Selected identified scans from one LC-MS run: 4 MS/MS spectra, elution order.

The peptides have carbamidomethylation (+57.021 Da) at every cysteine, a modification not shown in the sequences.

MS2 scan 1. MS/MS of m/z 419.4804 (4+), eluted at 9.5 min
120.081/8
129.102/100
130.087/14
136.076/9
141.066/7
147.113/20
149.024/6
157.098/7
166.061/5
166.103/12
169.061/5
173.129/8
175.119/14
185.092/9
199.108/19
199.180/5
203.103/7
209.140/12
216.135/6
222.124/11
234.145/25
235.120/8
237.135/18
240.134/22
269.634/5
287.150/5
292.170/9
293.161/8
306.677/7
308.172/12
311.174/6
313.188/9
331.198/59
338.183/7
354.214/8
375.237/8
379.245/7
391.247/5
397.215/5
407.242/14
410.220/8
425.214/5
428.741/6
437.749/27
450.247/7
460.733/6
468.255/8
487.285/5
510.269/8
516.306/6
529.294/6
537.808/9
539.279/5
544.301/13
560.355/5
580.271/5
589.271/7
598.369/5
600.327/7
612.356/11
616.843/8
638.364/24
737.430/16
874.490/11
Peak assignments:
y1 +K: 147.113
y2 +S: 234.145
y3 +P: 331.198
y3++: 166.103
y4 +H: 468.255
y6 +GI: 638.364
y7 +V: 737.430
y8 +H: 874.490
y8++: 437.749
y8+++: 292.170
y9++ +V: 487.285
y10++ +T: 537.808
y12++ +GT: 616.843
b15+++: 510.269
y1-H2O: 129.102
y1-NH3: 130.087
y2-H2O: 216.135
y3-H2O: 313.188
y3-H2O++: 157.098
y4-H2O: 450.247
y8-H2O++: 428.741
y10-NH3++: 529.294
b2-H2O: 240.134
b3-H2O: 311.174
b4-H2O: 425.214
b9-H2O++: 460.733
internal PS: 185.092
internal TT: 203.103
internal VH-CO: 209.140
internal HP: 235.120
internal VH: 237.135
internal GIH: 308.172
internal TVH: 338.183
internal HVGI: 407.242
Best candidate: EKANGTTVHVGIHPSK (confidence 0.99)
Matched intensity: 70%; Order taken from the database: E1-N4, G5-T6, G11-I12

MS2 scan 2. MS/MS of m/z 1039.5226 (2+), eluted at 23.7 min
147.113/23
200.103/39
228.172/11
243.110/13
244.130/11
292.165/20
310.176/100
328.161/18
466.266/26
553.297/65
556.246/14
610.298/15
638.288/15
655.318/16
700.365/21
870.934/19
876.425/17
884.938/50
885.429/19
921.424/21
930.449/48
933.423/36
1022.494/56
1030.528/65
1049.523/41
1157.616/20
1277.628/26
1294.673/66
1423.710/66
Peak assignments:
y1 +K: 147.113
y2 +Y: 310.176
y4 +GV: 466.266
y5 +S: 553.297
y6 +F: 700.365
y8 +ET: 930.449
y10 +KV: 1157.616
y11 +H: 1294.673
y12 +E: 1423.710
b2 +AQ: 200.103
b3 +Q: 328.161
b5 +NN: 556.246
b6 +V: 655.318
b8 +EH: 921.424
b9 +K: 1049.523
b11 +VE: 1277.628
b16++: 884.938
y2-H2O: 292.165
b6-NH3: 638.288
b16-NH3++: 876.425
precursor-H2O++: 1030.528
internal KV: 228.172
internal QN: 243.110
internal SGV: 244.130
Best candidate: AQQNNVEHKVETFSGVYK (confidence 0.99)
Matched intensity: 85%; Species: Mus musculus; Order taken from the database: A1-Q2, G15-V16

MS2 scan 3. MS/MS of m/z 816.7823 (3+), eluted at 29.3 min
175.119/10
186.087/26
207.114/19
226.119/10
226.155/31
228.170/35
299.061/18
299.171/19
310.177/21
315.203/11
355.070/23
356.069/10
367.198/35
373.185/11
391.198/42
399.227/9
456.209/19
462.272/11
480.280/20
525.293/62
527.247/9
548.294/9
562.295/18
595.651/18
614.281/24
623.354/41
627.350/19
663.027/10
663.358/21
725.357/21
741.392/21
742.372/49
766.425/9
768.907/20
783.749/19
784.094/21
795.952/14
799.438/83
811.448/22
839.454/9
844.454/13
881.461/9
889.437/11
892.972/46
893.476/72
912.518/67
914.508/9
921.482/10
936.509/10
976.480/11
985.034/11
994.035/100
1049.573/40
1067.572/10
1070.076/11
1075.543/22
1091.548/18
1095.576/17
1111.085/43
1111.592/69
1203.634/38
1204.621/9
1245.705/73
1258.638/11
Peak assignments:
y2 +YK: 310.177
y3 +G: 367.198
y4 +L: 480.280
y5 +F: 627.350
y7 +TA: 799.438
y8 +L: 912.518
y9 +H: 1049.573
y9++: 525.293
y11 +PV: 1245.705
y11++: 623.354
y14++ +ASK: 766.425
y16++ +DD: 881.461
y18++ +PK: 994.035
y19++ +F: 1067.572
y20++ +S: 1111.085
b2 +VK: 228.170
b3 +S: 315.203
b4 +F: 462.272
b10: 1075.543
b11 +K: 1203.634
b14++ +PVH: 768.907
b18++: 985.034
b20++ +LG: 1070.076
y17-H2O++: 936.509
internal PK: 226.155
internal PKDD: 456.209
internal PKDDA: 527.247
internal PKDDAS: 614.281
y20++ isotope: 1111.592
Best candidate: VKSFPKDDASKPVHLTAFLGYK (confidence 0.99)
Matched intensity: 59%; Species: Mus musculus; Order taken from the database: V1-K2, P5-K6, A9-S10, P12-V13, T16-A17, Y21-K22

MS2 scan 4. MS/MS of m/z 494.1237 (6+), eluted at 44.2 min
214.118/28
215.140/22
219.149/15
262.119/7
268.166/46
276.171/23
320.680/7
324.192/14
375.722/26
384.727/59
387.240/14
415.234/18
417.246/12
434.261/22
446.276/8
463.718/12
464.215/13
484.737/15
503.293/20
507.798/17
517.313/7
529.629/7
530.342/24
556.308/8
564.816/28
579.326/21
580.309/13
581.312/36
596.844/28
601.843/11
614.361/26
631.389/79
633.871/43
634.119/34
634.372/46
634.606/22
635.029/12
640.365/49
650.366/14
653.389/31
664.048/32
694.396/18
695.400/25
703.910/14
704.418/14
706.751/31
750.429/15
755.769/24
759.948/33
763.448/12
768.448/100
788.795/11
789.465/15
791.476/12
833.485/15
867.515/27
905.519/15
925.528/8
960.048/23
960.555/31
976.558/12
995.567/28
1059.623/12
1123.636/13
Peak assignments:
y4: 530.342
y5 +T: 631.389
y6 +H: 768.448
y6++: 384.727
y7 +V: 867.515
y7++: 434.261
y8++ +F: 507.798
y9++ +N: 564.816
y10++ +V: 614.361
y16++: 960.048
y16+++: 640.365
y17++ +A: 995.567
y17+++: 664.048
y18++ +K: 1059.623
y18+++: 706.751
y19+++ +F: 755.769
y20+++ +V: 788.795
b2 +NV: 214.118
b7: 695.400
b13++: 704.418
y6-H2O: 750.429
y6-H2O++: 375.722
y9-NH3++: 556.308
internal TL: 215.140
internal NF: 262.119
internal PAV: 268.166
internal FK: 276.171
internal PAVF: 415.234
internal AVFK: 446.276
internal PIRPD: 579.326
y16++ isotope: 960.555
Best candidate: NVTLPAVFKAPIRPDIVNFVHTNLRK (confidence 0.99)
Matched intensity: 60%; Species: Mus musculus; Order taken from the database: N1-V2, T3-A6, P11-R13, P14-I16, N23-K26

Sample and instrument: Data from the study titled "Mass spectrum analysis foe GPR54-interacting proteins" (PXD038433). Sample from Mus musculus. The study asks how the GPCR Gpr54, activated by kisspeptin-10 (Kp-10), controls Src kinase activity in osteoclasts. Gpr54 was immunoprecipitated from RAW264.7 macrophage lysates with or without 20 minutes of Kp-10 treatment, and co-precipitated proteins, especially phosphatases, were identified by label-free mass spectrometry. The sample: strain: RAW264.7; material: macrophage cell line whole-cell lysate; time: 20 minutes; extract: anti-Gpr54 immunoprecipitation, on-bead tryptic digest. Protease used: trypsin. Acquisition details: instrument Q Exactive, fragmentation HCD.